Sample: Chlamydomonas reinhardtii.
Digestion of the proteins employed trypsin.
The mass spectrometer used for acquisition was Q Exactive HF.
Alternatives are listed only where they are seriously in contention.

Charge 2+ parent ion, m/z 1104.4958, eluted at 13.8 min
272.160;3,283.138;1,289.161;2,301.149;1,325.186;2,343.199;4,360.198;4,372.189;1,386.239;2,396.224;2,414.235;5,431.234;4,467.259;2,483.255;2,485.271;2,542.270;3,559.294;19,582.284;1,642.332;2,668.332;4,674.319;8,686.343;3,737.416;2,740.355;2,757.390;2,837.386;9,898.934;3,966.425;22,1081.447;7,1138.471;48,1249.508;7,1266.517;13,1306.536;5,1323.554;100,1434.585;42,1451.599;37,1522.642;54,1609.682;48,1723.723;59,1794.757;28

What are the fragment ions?
289.161 -> y2, 360.198 -> y3, 431.234 -> y4, 559.294 -> y5, 674.319 -> y6, 837.386 -> y7, 966.425 -> y8, 1081.447 -> y9, 1138.471 -> y10, 1266.517 -> y11, 1323.554 -> y12, 1451.599 -> y13, 1522.642 -> y14, 1609.682 -> y15, 1723.723 -> y16, 1794.757 -> y17, 272.160 -> b3, 343.199 -> b4, 414.235 -> b5, 485.271 -> b6, 686.343 -> b8, 757.390 -> b9, 542.270 -> y5-NH3, 1249.508 -> y11-NH3, 1306.536 -> y12-NH3, 1434.585 -> y13-NH3, 325.186 -> b4-H2O, 396.224 -> b5-H2O, 467.259 -> b6-H2O, 582.284 -> b7-NH3, 668.332 -> b8-H2O, 740.355 -> b9-NH3, 386.239 -> a5

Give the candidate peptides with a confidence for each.
1. SALAAANSAQGQGDEYDQAANR (0.99)

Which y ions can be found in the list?
y2, y3, y4, y5, y6, y7, y8, y9, y10, y11, y12, y13, y14, y15, y16 and y17.

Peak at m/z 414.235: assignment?
What appears at m/z 414.235 is b5, namely the first 5 residues (SALAA), charge 1+.

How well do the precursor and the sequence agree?
The calculated m/z equals 1104.4992; accordingly, the error equals -3.1 ppm.